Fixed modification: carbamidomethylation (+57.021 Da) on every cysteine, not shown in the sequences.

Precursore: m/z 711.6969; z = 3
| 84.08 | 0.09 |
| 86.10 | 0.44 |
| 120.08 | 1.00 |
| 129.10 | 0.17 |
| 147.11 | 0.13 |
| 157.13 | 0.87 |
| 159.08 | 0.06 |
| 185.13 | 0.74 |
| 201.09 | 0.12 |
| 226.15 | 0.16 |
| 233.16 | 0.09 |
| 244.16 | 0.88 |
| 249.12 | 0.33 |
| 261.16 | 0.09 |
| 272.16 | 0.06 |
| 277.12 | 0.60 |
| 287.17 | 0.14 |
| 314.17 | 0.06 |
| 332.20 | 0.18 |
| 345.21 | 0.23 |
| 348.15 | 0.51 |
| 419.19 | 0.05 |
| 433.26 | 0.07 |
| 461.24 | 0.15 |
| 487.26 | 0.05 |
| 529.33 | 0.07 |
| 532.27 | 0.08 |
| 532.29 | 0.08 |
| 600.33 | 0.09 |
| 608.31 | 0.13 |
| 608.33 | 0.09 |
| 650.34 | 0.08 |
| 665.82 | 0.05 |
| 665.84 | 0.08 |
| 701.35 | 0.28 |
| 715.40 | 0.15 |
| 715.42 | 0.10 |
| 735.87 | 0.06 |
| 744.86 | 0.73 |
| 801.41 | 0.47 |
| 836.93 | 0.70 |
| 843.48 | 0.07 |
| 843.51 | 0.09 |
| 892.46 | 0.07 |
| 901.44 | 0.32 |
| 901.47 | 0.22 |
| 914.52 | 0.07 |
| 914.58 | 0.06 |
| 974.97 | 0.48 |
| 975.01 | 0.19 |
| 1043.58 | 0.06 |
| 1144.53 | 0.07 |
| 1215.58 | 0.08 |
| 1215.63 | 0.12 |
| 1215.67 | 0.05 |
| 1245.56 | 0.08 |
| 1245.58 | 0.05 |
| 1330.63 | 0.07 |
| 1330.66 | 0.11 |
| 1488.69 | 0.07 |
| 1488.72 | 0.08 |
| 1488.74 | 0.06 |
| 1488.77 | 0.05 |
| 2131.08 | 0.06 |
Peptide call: ALFEALSADGDEAKGEAITPK
Chance of being right: 99%
Modified residues: none
Calculated mass: 2132.0637 Da
Mass error: +2.4 ppm
Share of listed intensity explained: 83%
Backbone bonds with an ion: 16 of 20
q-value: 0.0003
Protein match: Small ribosomal subunit protein bS16 (rpsP, A0A927BL75)
Position in protein: 103-123
Taxon: Streptomyces globisporus
Labelled peaks:
| 84.08 | 0.09 | (Imm-K-17)
| 86.10 | 0.44 | (Imm-L/I)
| 120.08 | 1.00 | (Imm-F)
| 129.10 | 0.17 | (y1-18)
| 147.11 | 0.13 | (y1)
| 157.13 | 0.87 | (a2)
| 159.08 | 0.06 | (?)
| 185.13 | 0.74 | (b2)
| 201.09 | 0.12 | (int. EA)
| 226.15 | 0.16 | (y2-18)
| 233.16 | 0.09 | (int. LF-28)
| 244.16 | 0.88 | (y2)
| 249.12 | 0.33 | (int. FE-28)
| 261.16 | 0.09 | (int. LF)
| 272.16 | 0.06 | (int. ALS)
| 277.12 | 0.60 | (int. FE)
| 287.17 | 0.14 | (?)
| 314.17 | 0.06 | (?)
| 332.20 | 0.18 | (b3)
| 345.21 | 0.23 | (y3)
| 348.15 | 0.51 | (int. FEA)
| 419.19 | 0.05 | (?)
| 433.26 | 0.07 | (?)
| 461.24 | 0.15 | (b4)
| 487.26 | 0.05 | (?)
| 529.33 | 0.07 | (y5)
| 532.27 | 0.08 | (b5)
| 532.29 | 0.08 | (?)
| 600.33 | 0.09 | (?)
| 608.31 | 0.13 | (y12^2)
| 608.33 | 0.09 | (?)
| 650.34 | 0.08 | (?)
| 665.82 | 0.05 | (?)
| 665.84 | 0.08 | (y13^2)
| 701.35 | 0.28 | (y14^2)
| 715.40 | 0.15 | (y7)
| 715.42 | 0.10 | (?)
| 735.87 | 0.06 | (y15-18^2)
| 744.86 | 0.73 | (y15^2)
| 801.41 | 0.47 | (y16^2)
| 836.93 | 0.70 | (y17^2)
| 843.48 | 0.07 | (?)
| 843.51 | 0.09 | (y8)
| 892.46 | 0.07 | (?)
| 901.44 | 0.32 | (y18^2)
| 901.47 | 0.22 | (?)
| 914.52 | 0.07 | (y9)
| 914.58 | 0.06 | (?)
| 974.97 | 0.48 | (y19^2)
| 975.01 | 0.19 | (?)
| 1043.58 | 0.06 | (y10)
| 1144.53 | 0.07 | (?)
| 1215.58 | 0.08 | (?)
| 1215.63 | 0.12 | (y12)
| 1215.67 | 0.05 | (?)
| 1245.56 | 0.08 | (?)
| 1245.58 | 0.05 | (?)
| 1330.63 | 0.07 | (?)
| 1330.66 | 0.11 | (y13)
| 1488.69 | 0.07 | (?)
| 1488.72 | 0.08 | (y15)
| 1488.74 | 0.06 | (?)
| 1488.77 | 0.05 | (?)
| 2131.08 | 0.06 | (?)

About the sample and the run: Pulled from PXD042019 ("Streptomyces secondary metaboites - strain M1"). This one is from Streptomyces globisporus. The sample: strain: M1 (rhizosphere isolate); material: mycelium (intracellular proteins); time: 3 days; extract: tryptic/Lys-C peptides of TCA-precipitated protein. Protease used: trypsin. The peptides were measured on TripleTOF 5600.